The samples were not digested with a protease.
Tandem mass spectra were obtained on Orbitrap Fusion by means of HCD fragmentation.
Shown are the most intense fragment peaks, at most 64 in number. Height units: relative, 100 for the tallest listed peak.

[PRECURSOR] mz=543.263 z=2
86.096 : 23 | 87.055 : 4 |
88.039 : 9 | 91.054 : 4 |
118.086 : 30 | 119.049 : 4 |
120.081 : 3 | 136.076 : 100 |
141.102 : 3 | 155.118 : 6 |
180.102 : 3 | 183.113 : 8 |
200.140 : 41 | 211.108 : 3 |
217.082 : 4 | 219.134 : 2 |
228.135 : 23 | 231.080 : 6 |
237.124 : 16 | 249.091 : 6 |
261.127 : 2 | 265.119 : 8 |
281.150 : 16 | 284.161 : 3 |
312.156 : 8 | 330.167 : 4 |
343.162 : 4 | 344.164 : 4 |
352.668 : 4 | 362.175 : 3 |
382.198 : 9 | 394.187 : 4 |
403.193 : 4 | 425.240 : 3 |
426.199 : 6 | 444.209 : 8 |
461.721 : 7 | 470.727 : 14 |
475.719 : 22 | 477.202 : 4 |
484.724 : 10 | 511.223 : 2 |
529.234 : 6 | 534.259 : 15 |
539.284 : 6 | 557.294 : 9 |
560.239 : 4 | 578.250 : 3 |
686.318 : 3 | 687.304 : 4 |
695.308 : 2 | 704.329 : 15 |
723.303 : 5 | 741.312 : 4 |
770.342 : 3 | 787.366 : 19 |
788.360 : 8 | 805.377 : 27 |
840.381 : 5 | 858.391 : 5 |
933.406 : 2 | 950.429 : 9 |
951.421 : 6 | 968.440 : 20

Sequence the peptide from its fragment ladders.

The precursor appears at m/z 543.263 with charge 2+; its neutral mass is 1084.511 Da.

The y ions, taken from the C-terminus, build up from water plus a proton (19.018):
y1 118.086: +99.068 = V
y2 281.150: +163.064 = Y
y3 382.198: +101.048 = T
y4 529.234: +147.036 = M(+15.99)
y ion 858.391: +329.157 = unidentified residues
Whole peptide (MH+) minus the last y ion: 227.13 = a mass that would fit A + R, or L/I + N, or Q + V

b series, read from the N-terminus, beginning at a proton (1.007):
b2 228.135: +227.128 = a mass that would fit A + R, or L/I + N, or Q + V
b3 343.162: +115.027 = D
b4 444.209: +101.047 = T
b5 557.294: +113.085 = L/I
b6 704.329: +147.035 = M(+15.99)
b7 805.377: +101.048 = T
b8 968.440: +163.063 = Y
What is left from the last b ion to MH+ less water: 99.07 = V

Combined: {227.128}DTLM[+15.9949]TYV. These steps give only the mass of each gap. L stands for leucine or isoleucine, which have the same mass.

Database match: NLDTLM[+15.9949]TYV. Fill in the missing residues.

Gap 227.128 -> NL (227.127)
Peptide mass: 1084.511 Da (calculated).

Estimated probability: 99%
Fragment matches: 86.096 Imm-L/I, 87.055 a1+, 88.039 Imm-D, 118.086 y1+, 136.076 Imm-Y, 200.140 a2+, 211.108 b2-NH3+, 217.082 int. DT, 228.135 b2+, 231.080 int. M[+15.9949]T-H2O, 237.124 int. TY-CO, 249.091 int. M[+15.9949]T, 261.127 int. LM[+15.9949], 265.119 int. TY, 281.150 y2+, 312.156 int. LDT-H2O, 330.167 int. LDT, 343.162 b3+, 344.164 int. TLM[+15.9949]-H2O, 362.175 int. TLM[+15.9949], 382.198 y3+, 426.199 b4-H2O+, 444.209 b4+, 477.202 int. DTLM[+15.9949], 511.223 y4-H2O+, 529.234 y4+, 534.259 parent-H2O++, 539.284 b5-H2O+, 557.294 b5+, 686.318 b6-H2O+, 687.304 b6-NH3+, 704.329 b6+, 787.366 b7-H2O+, 805.377 b7+, 840.381 y7-H2O+, 858.391 y7+, 950.429 b8-H2O+, 951.421 b8-NH3+, 968.440 b8+